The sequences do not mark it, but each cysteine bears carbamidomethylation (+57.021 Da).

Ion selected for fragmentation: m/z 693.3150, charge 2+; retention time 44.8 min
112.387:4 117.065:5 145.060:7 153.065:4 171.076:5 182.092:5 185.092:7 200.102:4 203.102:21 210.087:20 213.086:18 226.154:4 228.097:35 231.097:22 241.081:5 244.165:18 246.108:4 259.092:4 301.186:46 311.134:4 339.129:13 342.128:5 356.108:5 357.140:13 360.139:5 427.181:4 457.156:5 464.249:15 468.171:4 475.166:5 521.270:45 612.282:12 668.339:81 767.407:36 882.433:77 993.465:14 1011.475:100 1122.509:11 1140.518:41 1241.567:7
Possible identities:
  GSTEEDVFGYGPK | 99%
PTMs: none; Error: +0.6 ppm; Order not shown by the fragments: G1-S2, P12-K13
Peak identities: 244.165 y2, 301.186 y3, 464.249 y4, 521.270 y5, 668.339 y6, 767.407 y7, 882.433 y8, 1011.475 y9, 1140.518 y10, 1241.567 y11, 145.060 b2, 246.108 b3, 226.154 y2-18, 993.465 y9-18, 1122.509 y10-18, 612.282 y11-18^2, 228.097 b3-18, 357.140 b4-18, 117.065 a2, 203.102 int(TE-28), 213.086 int(TE-18), 231.097 int(TE), 241.081 int(EE-18), 259.092 int(EE), 342.128 int(TEE-18), 360.139 int(TEE), 475.166 int(TEED)

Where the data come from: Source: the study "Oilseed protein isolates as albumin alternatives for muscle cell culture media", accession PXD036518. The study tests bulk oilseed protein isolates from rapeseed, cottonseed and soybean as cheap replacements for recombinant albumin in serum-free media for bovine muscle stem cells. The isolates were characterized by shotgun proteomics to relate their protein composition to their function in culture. Conditions of this sample: organism: Brassica napus; material: rapeseed protein isolate; extract: alkaline extraction, acid precipitation, soluble at pH 7.2, ultrafiltration 3 kDa. Peptides were generated by digestion with trypsin. Fragmentation by HCD; spectra measured on Orbitrap Exploris 480.